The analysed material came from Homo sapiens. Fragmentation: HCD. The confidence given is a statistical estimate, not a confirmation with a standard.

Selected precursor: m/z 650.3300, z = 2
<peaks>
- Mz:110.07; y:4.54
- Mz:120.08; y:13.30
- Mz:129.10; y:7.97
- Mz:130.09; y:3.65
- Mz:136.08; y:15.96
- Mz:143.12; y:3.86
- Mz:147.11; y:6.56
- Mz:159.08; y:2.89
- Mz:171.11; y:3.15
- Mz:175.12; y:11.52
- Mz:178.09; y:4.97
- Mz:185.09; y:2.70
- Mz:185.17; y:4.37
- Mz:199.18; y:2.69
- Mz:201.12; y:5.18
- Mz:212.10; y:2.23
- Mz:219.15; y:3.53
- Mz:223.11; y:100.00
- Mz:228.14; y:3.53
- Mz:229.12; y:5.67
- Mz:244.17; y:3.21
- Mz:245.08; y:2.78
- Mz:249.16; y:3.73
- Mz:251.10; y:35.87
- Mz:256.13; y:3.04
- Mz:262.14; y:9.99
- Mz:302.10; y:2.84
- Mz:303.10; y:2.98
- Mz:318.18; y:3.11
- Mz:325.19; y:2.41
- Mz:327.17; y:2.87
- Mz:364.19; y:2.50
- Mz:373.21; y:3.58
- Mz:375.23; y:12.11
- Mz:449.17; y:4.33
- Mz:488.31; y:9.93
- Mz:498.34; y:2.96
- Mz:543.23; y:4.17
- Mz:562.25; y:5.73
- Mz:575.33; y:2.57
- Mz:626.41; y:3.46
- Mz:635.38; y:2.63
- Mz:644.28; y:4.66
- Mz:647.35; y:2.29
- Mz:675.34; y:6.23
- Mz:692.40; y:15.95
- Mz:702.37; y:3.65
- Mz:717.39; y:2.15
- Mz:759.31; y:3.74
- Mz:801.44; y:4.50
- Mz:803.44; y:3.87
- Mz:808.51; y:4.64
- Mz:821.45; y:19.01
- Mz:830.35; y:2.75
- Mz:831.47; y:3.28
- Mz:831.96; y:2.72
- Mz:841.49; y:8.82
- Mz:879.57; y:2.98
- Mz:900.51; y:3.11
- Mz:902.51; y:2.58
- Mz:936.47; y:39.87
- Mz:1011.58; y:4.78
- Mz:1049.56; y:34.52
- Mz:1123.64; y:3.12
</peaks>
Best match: SYLDEGFLLDK
Probability correct: 0.99
Bond coverage: 9 of 10; Protein: T-complex protein 1 subunit beta (CCT2, P78371); Order not fixed by the main ion series: S1-Y2
Peak identities: 147.11 y1 | 262.14 y2 | 375.23 y3 | 488.31 y4 | 635.38 y5 | 692.40 y6 | 821.45 y7 | 936.47 y8 | 1049.56 y9 | 251.10 b2 | 364.19 b3 | 129.10 y1-H2O | 130.09 y1-NH3 | 803.44 y7-H2O | 223.11 a2 | 201.12 int LD-CO | 229.12 int LD | 245.08 int DE | 302.10 int DEG | 318.18 int GFL | 449.17 int DEGF | 120.08 immonium F | 136.08 immonium Y